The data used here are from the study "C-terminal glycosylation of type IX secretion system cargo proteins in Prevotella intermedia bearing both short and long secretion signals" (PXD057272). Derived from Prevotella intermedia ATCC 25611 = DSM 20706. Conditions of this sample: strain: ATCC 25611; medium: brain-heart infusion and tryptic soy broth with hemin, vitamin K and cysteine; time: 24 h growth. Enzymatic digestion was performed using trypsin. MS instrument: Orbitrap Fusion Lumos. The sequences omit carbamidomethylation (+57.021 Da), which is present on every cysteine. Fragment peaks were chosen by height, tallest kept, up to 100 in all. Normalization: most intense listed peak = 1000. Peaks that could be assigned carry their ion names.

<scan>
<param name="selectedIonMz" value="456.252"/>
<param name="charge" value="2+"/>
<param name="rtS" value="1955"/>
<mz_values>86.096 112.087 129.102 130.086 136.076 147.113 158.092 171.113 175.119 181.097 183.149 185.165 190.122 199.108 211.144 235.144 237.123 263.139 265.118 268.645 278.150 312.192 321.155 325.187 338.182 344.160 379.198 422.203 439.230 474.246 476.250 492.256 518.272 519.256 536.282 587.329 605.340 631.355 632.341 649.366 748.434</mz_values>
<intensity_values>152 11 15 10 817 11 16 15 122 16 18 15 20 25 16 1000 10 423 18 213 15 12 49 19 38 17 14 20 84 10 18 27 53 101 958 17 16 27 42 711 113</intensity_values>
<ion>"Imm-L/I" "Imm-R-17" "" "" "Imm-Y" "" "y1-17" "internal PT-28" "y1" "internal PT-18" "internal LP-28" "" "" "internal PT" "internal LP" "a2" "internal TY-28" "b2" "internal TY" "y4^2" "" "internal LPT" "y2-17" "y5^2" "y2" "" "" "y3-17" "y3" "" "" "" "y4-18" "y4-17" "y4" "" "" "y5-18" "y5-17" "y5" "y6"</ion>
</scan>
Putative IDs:
* YVLPTYR: near certain, 99%
Modified residues: none
Elemental formula: C44H66N10O11
Calculated monoisotopic mass: 910.4913 Da
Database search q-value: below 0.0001
Neutral mass: 910.489 Da
Order taken from the database: none